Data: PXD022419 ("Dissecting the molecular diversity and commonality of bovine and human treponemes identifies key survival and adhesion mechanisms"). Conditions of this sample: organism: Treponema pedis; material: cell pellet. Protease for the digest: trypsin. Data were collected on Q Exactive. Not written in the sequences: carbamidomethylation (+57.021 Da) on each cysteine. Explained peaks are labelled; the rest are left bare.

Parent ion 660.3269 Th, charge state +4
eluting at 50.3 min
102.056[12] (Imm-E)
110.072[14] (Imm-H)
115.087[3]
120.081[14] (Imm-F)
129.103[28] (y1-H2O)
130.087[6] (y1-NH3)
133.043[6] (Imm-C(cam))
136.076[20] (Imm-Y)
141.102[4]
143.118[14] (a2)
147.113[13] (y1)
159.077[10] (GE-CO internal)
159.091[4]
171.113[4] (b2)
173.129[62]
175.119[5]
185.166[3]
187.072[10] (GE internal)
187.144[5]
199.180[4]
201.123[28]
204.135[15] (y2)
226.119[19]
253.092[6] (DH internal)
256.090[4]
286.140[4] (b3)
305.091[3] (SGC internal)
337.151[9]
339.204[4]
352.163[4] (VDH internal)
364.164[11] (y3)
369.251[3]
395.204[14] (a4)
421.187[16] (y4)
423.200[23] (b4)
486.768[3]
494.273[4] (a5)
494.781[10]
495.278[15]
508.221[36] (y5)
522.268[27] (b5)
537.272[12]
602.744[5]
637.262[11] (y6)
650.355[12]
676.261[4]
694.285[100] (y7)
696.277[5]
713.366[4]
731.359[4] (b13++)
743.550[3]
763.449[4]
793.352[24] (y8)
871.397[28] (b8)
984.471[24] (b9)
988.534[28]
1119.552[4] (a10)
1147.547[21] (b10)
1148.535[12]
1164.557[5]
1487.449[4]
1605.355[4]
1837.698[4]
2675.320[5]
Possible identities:
#1 AVDHVSFDIYKGETLGIVGESGCGK	very high, 99%
Precursor error: +1.5 ppm
Cleavages seen: 16 of 24
Measured neutral mass: 2637.278 Da